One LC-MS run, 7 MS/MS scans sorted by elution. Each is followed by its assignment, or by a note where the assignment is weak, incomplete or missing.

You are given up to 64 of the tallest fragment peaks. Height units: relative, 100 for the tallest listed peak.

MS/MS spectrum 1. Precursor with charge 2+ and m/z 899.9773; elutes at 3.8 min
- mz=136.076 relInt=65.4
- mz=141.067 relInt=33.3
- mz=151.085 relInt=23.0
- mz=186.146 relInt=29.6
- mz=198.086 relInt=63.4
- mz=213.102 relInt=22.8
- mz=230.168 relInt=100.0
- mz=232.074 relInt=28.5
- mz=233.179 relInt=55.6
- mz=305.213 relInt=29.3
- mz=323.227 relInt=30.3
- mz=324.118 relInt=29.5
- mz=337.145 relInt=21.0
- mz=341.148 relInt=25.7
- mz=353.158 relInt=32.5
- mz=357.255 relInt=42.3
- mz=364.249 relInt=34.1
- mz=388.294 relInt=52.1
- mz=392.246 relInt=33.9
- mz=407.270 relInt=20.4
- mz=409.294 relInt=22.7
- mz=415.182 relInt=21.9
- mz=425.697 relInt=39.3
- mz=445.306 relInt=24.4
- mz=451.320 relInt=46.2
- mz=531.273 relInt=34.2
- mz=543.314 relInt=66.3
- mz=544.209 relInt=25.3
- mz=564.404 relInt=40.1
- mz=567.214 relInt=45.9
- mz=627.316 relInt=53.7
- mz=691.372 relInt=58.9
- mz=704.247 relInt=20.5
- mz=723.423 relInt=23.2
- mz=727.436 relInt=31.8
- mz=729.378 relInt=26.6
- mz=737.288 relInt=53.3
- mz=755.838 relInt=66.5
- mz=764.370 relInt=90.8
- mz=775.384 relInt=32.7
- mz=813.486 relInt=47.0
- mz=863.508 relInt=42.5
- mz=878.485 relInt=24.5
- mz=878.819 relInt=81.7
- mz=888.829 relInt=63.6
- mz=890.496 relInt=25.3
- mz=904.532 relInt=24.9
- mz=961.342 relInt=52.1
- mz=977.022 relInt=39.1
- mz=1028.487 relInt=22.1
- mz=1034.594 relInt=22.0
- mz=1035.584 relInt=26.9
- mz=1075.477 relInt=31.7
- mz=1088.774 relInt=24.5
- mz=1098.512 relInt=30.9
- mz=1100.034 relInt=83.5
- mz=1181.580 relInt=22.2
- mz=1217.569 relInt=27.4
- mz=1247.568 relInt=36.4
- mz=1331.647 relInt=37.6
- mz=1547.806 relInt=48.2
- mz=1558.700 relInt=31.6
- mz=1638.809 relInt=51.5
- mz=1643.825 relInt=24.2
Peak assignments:
  305.213 cleaved tag
  364.249 a1
  392.246 b1
  451.320 y1
  564.404 y2
  764.370 b4
  1035.584 y6
Best hit: (+304.21)-SQEDMNEPLK(+304.21) - 0.90
Formula: C64[13C]14H129N15[15N]4O26S | Mass error: -1.5 ppm | Intensity explained: 12% | Protein: CLIP-associating protein 2 (CLASP2, O75122) | Organism: Homo sapiens | Residues the ladder does not order: Q2-D4, M5-P8

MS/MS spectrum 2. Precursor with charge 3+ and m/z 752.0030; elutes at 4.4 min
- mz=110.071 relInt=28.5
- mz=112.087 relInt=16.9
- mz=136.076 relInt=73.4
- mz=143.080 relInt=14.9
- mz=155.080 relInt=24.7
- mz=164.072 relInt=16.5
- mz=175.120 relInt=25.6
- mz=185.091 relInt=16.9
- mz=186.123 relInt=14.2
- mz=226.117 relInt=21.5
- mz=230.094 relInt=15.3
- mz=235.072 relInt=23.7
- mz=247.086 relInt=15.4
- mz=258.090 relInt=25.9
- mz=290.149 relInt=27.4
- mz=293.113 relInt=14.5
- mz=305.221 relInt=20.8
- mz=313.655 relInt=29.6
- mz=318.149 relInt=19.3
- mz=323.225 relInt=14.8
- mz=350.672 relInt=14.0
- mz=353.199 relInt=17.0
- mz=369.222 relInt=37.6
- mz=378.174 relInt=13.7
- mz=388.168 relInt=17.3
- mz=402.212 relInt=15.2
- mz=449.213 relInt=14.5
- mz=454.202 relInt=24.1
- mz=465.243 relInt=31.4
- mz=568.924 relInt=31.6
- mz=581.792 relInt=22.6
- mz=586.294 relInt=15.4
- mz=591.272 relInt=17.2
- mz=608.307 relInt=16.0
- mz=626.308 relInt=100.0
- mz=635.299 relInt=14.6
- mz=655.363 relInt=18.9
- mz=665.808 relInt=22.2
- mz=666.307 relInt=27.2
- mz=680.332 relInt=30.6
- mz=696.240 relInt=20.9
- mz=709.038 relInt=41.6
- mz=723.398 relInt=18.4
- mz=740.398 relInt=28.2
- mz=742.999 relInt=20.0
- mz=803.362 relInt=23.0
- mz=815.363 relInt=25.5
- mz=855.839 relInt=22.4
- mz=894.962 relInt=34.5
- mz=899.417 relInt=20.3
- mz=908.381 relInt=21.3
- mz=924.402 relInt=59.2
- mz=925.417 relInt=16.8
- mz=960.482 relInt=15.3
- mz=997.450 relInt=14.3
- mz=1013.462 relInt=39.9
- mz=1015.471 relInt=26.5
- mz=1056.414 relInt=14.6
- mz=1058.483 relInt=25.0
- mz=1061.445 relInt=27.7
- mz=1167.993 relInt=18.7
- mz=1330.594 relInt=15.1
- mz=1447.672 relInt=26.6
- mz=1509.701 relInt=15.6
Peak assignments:
  112.087 imm(R-NH3)
  136.076 imm(Y)
  175.120 y1
  313.655 y5 2+
  369.222 y3
  465.243 b1
  626.308 y5
  665.808 y11 2+
  666.307 y11 2+ iso1
  680.332 a3
  899.417 y7
  924.402 b5
  1013.462 y8
  1061.445 b7-NH3
  1330.594 y11
Best hit: (+304.21)-C(+57.02)ENTDPGYNC(+57.02)LPC(+57.02)PPR - 0.90
Formula: C87[13C]7H145N25[15N]2O31S3 | Mass error: -2.9 ppm | Intensity explained: 36% | Protein: Thrombospondin-1 (THBS1, P07996) | Organism: Homo sapiens | Residues the ladder does not order: E2-D5, P6-Y8, C10-L11, P12-C13

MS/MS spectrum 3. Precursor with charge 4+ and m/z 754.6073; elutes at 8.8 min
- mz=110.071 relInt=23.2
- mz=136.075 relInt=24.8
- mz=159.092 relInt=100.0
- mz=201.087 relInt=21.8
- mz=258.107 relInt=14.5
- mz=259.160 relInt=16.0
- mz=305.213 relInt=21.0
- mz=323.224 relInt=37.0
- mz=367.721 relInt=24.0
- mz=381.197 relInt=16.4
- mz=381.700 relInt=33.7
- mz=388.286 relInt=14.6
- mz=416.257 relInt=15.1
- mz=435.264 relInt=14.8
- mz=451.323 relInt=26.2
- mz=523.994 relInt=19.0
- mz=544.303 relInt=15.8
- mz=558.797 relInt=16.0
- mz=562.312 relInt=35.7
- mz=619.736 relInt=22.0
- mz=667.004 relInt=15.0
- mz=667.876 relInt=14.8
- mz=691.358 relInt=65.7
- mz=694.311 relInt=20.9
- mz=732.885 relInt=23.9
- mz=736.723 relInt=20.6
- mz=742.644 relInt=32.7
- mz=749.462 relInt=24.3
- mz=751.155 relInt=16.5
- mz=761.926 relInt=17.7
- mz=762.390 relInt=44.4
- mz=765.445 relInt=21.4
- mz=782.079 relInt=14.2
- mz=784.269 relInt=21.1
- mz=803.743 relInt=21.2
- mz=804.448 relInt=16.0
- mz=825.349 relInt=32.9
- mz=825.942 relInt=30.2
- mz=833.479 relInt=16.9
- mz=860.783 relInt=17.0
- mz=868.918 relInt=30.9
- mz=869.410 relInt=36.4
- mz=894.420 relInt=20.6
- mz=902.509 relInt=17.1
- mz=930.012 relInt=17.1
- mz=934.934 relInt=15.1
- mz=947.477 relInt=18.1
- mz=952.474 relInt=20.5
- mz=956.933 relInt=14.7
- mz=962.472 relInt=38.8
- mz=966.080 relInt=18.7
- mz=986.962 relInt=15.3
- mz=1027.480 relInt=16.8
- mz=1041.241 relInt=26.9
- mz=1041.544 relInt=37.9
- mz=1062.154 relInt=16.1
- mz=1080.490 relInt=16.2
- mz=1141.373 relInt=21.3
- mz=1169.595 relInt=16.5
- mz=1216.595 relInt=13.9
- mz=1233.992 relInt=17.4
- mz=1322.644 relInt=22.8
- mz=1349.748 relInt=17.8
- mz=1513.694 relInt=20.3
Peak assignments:
  110.071 imm(H)
  159.092 imm(W)
  305.213 cleaved tag
  451.323 y1
  544.303 b3-H2O
  562.312 b3
  691.358 b4
  762.390 b5
  765.445 y4
  868.918 y12 2+
  962.472 b7
  986.962 b15 2+
  1027.480 y14 2+
Best hit: (+304.21)-DAAEAEAWMGEQELHMM(+15.99)GQEK(+304.21) - 0.55; else (+304.21)-DAAEAEAWMGEQELHM(+15.99)MGQEK(+304.21) - 0.35
Protein: Spectrin beta chain, non-erythrocytic 2 (SPTBN2, O15020) | Organism: Homo sapiens

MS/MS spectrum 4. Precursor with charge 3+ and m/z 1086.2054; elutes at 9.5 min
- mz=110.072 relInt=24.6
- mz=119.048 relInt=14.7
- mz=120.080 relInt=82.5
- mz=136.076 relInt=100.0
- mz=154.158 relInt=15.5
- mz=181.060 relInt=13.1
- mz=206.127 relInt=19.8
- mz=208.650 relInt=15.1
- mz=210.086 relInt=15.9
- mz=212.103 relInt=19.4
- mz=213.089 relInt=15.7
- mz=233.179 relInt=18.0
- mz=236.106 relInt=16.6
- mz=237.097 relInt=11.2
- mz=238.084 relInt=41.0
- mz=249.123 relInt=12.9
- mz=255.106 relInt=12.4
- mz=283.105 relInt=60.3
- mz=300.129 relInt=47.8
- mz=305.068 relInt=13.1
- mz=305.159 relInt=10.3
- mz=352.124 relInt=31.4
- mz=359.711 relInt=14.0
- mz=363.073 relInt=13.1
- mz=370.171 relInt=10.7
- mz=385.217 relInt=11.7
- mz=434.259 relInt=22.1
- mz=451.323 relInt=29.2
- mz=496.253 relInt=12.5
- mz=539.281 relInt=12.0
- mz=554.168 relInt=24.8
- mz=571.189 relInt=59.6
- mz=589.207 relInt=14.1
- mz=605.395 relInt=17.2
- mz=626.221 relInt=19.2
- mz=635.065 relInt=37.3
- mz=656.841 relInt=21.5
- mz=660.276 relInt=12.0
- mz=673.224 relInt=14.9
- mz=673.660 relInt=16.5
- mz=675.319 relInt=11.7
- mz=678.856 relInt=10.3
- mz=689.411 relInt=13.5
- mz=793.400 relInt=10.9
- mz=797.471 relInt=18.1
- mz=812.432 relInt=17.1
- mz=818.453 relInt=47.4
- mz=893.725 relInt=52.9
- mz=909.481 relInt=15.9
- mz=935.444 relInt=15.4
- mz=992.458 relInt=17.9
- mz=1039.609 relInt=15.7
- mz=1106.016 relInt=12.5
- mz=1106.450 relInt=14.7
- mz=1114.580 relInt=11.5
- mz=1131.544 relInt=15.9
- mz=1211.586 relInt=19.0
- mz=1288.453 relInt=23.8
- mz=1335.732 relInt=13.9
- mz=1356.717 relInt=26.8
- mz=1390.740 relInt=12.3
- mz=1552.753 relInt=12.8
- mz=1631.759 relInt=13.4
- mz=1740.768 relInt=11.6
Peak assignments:
  120.080 imm(F)
  434.259 b1
  451.323 y1
  605.395 y3
  678.856 y9 2+
  689.411 b4
  818.453 b5
  992.458 y15 2+
  1039.609 y6
  1106.016 y17 2+
  1211.586 y19-NH3 2+
  1356.717 y9
Best hit: (+304.21)-ELAAEVEVQDGPNEDGEMFMRPGK(+304.21) - 0.90
Formula: C127[13C]14H224N32[15N]4O47S2 | Mass error: -2.9 ppm | Intensity explained: 22% | Protein: Cytochrome c1, heme protein, mitochondrial (CYC1, P08574) | Organism: Homo sapiens | Residues the ladder does not order: L2-A4, V6-E7, V8-Q9, D10-D15, G16-M18, F19-R21, P22-G23

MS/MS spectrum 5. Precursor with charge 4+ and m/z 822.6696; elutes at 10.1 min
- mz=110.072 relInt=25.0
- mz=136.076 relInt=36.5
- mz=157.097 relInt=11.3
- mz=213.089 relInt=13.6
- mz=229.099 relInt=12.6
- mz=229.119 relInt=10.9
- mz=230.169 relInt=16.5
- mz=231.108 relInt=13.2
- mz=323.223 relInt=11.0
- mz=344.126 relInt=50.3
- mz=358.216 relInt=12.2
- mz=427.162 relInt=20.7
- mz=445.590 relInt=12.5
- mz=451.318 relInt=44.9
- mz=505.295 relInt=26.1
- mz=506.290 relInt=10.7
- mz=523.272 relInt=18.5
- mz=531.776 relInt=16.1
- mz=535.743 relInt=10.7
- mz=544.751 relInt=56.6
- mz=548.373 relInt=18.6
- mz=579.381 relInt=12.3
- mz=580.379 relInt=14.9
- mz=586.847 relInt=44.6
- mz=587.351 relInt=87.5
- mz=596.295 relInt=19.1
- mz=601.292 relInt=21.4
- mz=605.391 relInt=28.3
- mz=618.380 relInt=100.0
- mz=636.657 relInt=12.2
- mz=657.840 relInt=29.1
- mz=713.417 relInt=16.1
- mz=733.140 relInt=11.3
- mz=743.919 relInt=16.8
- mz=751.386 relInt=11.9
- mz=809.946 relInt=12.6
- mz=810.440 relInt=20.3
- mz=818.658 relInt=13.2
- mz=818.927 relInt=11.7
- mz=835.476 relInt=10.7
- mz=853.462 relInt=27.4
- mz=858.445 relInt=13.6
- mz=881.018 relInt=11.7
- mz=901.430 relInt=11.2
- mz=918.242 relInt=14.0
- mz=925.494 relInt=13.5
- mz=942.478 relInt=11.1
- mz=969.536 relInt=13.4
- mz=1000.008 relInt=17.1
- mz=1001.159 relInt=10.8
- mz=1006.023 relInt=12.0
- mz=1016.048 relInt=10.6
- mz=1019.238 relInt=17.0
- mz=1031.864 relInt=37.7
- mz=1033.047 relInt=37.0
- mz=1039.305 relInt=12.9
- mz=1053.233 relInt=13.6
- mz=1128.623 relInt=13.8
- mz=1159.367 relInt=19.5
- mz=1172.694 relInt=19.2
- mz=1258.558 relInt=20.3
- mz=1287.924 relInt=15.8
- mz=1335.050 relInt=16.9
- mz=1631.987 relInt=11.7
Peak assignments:
  136.076 imm(Y)
  344.126 int(PMD)
  451.318 y1
  505.295 b2
  548.373 y2
  586.847 y7 2+
  618.380 b3
  809.946 y11 2+
  810.440 y11 2+ iso1
  853.462 y12 2+
  1172.694 y7
Best hit: (+304.21)-EALPMDTEVYESPYADPEEIRPK(+304.21) - 0.90
Formula: C134[13C]14H229N29[15N]4O48S | Mass error: -2.2 ppm | Intensity explained: 30% | Protein: Tyrosine-protein kinase SYK (SYK, P43405) | Organism: Homo sapiens | Residues the ladder does not order: E1-A2, P4-E11, P13-D16, P17-R21

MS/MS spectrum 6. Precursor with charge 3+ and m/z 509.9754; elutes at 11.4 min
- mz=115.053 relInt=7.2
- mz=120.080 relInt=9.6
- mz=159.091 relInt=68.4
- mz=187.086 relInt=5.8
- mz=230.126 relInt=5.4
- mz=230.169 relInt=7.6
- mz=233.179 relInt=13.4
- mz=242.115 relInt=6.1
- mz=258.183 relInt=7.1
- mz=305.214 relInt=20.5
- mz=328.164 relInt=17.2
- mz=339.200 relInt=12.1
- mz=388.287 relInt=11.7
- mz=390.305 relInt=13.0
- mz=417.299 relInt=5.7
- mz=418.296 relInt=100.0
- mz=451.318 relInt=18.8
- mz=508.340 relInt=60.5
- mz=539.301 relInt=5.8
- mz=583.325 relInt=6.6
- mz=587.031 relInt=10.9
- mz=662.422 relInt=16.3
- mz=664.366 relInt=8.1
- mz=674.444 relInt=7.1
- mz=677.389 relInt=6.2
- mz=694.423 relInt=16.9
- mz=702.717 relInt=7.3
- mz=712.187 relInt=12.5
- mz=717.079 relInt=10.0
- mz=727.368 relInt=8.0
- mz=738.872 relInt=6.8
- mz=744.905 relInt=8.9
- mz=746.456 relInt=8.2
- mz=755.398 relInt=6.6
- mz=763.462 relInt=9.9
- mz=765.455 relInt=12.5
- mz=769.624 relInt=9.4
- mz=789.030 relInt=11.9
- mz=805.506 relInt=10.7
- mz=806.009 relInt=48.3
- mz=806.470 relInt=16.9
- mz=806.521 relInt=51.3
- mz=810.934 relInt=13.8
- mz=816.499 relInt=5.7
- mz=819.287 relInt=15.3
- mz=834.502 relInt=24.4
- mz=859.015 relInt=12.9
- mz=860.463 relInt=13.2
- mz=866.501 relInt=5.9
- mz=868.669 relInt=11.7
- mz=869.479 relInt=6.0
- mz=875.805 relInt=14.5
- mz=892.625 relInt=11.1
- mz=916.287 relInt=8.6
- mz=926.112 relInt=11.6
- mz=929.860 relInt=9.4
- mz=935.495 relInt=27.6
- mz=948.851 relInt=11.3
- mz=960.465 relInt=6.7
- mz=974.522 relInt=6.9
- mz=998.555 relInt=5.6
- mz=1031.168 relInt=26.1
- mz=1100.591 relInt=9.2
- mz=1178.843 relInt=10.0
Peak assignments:
  120.080 imm(F)
  159.091 imm(W)
  305.214 cleaved tag
  339.200 y3-NH3 2+
  390.305 a1
  418.296 b1
  451.318 y1
  508.340 y2
  662.422 b3
  677.389 y3-NH3
  694.423 y3
  763.462 b4
  765.455 y4
  816.499 b5-H2O
  834.502 b5
  866.501 y5
Best hit: (+304.21)-IPFTAWGK(+304.21) - 0.99
Formula: C62[13C]14H116N12[15N]4O16 | Mass error: -4.1 ppm | Intensity explained: 41% | Protein: Anoctamin-6 (ANO6, Q4KMQ2) | Organism: Homo sapiens | Residues the ladder does not order: P2-F3

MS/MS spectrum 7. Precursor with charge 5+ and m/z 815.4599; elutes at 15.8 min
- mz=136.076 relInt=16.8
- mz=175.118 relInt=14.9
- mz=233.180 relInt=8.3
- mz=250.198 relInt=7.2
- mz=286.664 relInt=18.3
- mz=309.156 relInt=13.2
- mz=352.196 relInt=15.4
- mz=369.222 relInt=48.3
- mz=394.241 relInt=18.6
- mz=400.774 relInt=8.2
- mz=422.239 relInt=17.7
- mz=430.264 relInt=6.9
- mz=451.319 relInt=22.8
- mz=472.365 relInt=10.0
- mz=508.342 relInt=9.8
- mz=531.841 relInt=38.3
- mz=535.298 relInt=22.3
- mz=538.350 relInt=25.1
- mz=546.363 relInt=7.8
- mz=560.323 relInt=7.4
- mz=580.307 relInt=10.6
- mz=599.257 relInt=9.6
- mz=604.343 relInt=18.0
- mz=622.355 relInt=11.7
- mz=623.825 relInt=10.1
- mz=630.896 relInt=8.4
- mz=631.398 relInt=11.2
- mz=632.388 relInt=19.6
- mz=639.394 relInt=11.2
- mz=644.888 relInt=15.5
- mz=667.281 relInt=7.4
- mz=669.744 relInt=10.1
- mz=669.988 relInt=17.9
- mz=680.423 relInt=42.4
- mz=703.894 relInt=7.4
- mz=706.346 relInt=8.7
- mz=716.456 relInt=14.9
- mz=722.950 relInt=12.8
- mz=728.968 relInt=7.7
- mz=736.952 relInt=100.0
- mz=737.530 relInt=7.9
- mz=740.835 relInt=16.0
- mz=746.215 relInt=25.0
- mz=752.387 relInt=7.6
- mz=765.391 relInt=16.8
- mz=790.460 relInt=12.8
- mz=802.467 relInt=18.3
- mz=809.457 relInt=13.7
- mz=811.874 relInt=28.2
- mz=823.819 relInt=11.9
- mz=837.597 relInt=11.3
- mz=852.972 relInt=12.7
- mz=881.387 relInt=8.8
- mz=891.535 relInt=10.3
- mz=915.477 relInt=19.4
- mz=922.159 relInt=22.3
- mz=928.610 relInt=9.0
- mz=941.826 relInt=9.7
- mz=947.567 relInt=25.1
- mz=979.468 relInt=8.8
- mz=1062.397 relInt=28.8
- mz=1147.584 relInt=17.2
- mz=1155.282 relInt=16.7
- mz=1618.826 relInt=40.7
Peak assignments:
  136.076 imm(Y)
  309.156 int(PPN)
  422.239 int(IPPN)
  451.319 y1
  531.841 b4 2+
  538.350 y2
  622.355 int(PPNILS)
  623.825 y8 2+
  639.394 y3
  644.888 b6 2+
  680.423 b7 2+
  736.952 b8 2+
  737.530 b1
  752.387 y11 2+
  802.467 y4
  811.874 precursor-H2O 5+
  947.567 b12 2+
  1147.584 y7
Best hit: (+304.21)-K(+304.21)VPEPEAIPPNILSYLVTGISVNC(+57.02)AYTSK(+304.21) - 0.90
Formula: C167[13C]21H305N37[15N]6O53S | Mass error: -2.7 ppm | Intensity explained: 39% | Protein: Plasma membrane calcium-transporting ATPase 1 (ATP2B1, P20020) | Organism: Homo sapiens | Residues the ladder does not order: V2-E4, P5-E6, P9-I12, L13-T18, G19-S21, N23-A25

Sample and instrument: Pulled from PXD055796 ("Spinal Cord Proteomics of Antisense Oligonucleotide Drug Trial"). This one is from Homo sapiens. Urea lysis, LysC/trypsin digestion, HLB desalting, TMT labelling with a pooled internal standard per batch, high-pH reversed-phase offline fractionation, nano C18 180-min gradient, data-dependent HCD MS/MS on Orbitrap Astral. The sample: run type: fraction series; material: spinal cord tissue; extract: high-pH reversed-phase peptide fraction; fraction: 49. Digestion: trypsin. Instrument = Orbitrap Astral; fragmentation = HCD.